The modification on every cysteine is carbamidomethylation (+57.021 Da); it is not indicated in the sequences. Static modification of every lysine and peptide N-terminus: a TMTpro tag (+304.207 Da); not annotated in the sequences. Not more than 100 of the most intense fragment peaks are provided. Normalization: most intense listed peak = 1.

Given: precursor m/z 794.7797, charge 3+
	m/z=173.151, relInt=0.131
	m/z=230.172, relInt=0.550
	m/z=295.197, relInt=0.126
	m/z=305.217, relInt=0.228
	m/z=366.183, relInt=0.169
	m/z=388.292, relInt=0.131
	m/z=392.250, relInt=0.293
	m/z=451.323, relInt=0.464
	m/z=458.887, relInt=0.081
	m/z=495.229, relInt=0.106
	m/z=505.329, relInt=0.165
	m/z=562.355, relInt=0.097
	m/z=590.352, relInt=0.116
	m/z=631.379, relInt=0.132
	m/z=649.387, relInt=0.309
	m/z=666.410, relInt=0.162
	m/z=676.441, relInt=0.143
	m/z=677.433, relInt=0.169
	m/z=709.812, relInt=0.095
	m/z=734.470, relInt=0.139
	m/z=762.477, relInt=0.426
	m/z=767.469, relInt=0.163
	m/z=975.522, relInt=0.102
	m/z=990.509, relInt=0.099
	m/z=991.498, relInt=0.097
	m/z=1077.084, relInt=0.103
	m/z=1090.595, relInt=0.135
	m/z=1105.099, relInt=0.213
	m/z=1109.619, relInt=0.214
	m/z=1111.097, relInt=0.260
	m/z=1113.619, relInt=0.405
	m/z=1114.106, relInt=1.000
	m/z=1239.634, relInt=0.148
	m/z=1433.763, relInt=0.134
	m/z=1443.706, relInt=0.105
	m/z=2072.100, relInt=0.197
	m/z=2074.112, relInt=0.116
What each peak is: 451.323 y_1, 666.410 y_3, 767.469 y_4, 1109.619 y_8, 392.250 b_1, 505.329 b_2, 562.355 b_3, 649.387 b_4, 762.477 b_5, 631.379 b_4-H2O, 305.217 cleaved tag
Ranked matches:
  SIGSLPEREPSASTSQK 0.99
Mods: only the fixed ones
Molecular formula: C89[13C]14H174N24[15N]4O35
Theoretical neutral mass: 2381.3047 Da
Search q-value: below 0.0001
Protein: G protein-regulated inducer of neurite outgrowth 1 (Gprin1, Q3UNH4)
Location: 665-681
Precursor neutral mass: 2381.317 Da

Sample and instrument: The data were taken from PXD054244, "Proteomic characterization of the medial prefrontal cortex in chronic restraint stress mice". The sample was obtained from Mus musculus. Proteolytic enzyme: trypsin. The mass spectrometer was Orbitrap Fusion Lumos.